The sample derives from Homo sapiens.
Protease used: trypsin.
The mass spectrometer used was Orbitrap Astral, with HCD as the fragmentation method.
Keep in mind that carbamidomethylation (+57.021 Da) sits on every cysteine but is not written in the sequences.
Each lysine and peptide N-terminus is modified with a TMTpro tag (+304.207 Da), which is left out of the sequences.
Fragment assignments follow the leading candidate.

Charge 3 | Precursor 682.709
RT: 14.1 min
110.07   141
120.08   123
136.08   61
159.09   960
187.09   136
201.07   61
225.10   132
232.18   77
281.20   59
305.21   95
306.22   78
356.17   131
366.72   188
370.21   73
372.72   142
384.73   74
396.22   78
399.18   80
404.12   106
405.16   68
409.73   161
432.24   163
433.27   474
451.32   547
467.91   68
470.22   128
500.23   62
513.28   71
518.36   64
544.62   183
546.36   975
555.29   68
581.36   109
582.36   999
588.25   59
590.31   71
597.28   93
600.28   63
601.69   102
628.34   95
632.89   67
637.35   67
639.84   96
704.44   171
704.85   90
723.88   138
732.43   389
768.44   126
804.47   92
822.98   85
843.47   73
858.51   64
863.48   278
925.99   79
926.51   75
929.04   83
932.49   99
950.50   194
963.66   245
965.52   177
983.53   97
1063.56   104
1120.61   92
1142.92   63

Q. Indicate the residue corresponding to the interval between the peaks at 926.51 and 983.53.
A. Peak-to-peak difference 57.02; matches glycine (G), residue mass 57.02.

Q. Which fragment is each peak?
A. {"451.32": "y1 +K", "582.36": "y2 +M", "768.44": "y3 +W", "384.73": "y3²⁺", "926.51": "y5 +GT", "983.53": "y6 +G", "433.27": "b1 +Q", "546.36": "b2 +L", "732.43": "b3 +W", "863.48": "b4 +M", "950.50": "b5 +S", "1120.61": "b7 +LG", "965.52": "y6-H2O", "932.49": "b5-H2O", "518.36": "a2", "704.44": "a3", "405.16": "WMS internal", "159.09": "imm. W", "305.21": "whole tag"}

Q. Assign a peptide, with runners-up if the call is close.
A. QLWMSLGGTWMK, 99%

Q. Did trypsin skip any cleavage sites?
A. Missed sites: 0.

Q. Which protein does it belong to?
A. Epidermal growth factor receptor kinase substrate 8 (EPS8, Q12929), residues 404 to 415.

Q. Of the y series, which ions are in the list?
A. y1, y2, y3, y5 and y6.